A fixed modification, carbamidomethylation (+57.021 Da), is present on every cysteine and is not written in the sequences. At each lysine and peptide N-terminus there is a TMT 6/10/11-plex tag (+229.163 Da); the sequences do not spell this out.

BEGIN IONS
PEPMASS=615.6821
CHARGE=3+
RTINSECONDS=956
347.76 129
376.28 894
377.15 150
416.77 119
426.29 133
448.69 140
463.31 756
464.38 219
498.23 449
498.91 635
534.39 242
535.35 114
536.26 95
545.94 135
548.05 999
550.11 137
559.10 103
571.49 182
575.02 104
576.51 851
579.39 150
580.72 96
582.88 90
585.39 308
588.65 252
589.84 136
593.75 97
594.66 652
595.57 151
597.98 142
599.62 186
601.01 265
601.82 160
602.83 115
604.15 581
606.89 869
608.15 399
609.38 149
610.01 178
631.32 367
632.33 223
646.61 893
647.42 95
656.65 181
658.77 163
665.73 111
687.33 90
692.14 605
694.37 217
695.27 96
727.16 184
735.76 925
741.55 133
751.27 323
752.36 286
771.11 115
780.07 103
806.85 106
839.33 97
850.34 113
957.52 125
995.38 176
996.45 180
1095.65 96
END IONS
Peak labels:
548.05 b9^2
735.76 b13^2
376.28 y1
576.51 b10^2
463.31 y2
692.14 b12^2
498.23 b8^2
608.15 y10^2
631.32 b4
751.27 y5
534.39 y3
464.38 y2+i
694.37 y4
610.01 p-18^3
377.15 y1+i
448.69 b7^2
347.76 y4^2
535.35 y3+i
850.34 y6
695.27 y4+i
Putative IDs:
1. SNSLPPAVVGCASK | almost certain
Theoretical neutral mass: 1844.0232 Da | Precursor mass error: +0.7 ppm | Intensity explained: 46% | Organism: Mus musculus | Precursor neutral mass: 1844.024 Da | Termini: one end was not made by the enzyme | Order not fixed by the main ion series: S1-L4, P5-A7

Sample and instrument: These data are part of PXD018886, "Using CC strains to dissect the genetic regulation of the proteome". Sample organism: Mus musculus. Conditions of this sample: material: liver; strain: Collaborative Cross inbred strains (mixed); mixed: 10 Collaborative Cross mice of both sexes plus pooled reference channel. The peptides result from digestion with trypsin. Mass spectrometer Orbitrap Fusion Lumos, fragmentation CID. Fragment masses are of low resolution, good to about 0.5 m/z.